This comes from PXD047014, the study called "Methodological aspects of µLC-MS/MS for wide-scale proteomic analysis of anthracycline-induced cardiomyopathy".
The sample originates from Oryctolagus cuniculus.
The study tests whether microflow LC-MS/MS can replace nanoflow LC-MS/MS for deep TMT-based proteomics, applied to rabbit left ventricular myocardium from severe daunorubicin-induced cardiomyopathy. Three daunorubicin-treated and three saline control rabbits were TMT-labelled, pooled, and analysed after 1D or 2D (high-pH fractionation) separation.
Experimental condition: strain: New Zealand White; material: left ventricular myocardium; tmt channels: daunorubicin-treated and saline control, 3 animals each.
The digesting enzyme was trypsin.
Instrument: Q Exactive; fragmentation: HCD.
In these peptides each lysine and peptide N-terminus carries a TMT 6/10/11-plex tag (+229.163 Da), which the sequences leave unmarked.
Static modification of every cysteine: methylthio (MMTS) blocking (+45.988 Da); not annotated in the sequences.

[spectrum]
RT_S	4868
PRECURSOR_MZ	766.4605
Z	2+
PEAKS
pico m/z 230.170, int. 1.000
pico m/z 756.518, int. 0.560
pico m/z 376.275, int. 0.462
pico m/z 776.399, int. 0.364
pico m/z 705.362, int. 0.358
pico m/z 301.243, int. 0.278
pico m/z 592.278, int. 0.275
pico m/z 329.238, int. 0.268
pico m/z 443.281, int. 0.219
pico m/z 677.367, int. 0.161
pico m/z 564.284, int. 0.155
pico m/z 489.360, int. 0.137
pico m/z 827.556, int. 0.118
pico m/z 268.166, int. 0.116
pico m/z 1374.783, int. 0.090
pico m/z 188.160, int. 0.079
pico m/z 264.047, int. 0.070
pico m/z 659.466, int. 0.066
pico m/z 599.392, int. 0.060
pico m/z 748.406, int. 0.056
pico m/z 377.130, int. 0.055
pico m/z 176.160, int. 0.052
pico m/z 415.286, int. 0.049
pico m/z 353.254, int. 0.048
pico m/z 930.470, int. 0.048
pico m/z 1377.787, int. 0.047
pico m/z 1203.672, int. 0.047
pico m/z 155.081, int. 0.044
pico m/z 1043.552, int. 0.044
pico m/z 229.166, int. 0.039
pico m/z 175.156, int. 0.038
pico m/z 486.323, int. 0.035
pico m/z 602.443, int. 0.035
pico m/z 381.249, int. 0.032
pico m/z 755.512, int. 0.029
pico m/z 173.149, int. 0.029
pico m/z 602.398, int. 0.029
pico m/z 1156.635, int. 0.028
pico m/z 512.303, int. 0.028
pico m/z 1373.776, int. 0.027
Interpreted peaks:
m/z 230.170: whole tag
m/z 756.518: y5
m/z 376.275: y1
m/z 776.399: b5
m/z 705.362: b4
m/z 301.243: a1
m/z 592.278: b3
m/z 329.238: b1
m/z 443.281: b2
m/z 677.367: a4
m/z 564.284: a3
m/z 489.360: y2
m/z 827.556: y6
m/z 268.166: int. PGL
m/z 264.047: int. NC
m/z 659.466: y4
m/z 748.406: a5
m/z 377.130: int. NCL
m/z 415.286: a2
m/z 930.470: b7
m/z 1203.672: y9
m/z 155.081: int. PG
m/z 1043.552: b8
m/z 602.443: y3
m/z 381.249: int. PGLI
m/z 1156.635: b9
Hits:
#1 VNCLAPGLIK - near certain, 99%
Modifications: only the fixed ones | Precursor mass error: +2.1 ppm | Share of listed intensity explained: 89% | Bond coverage: 9 of 9 | Measured neutral mass: 1530.906 Da | Residues the ladder does not order: none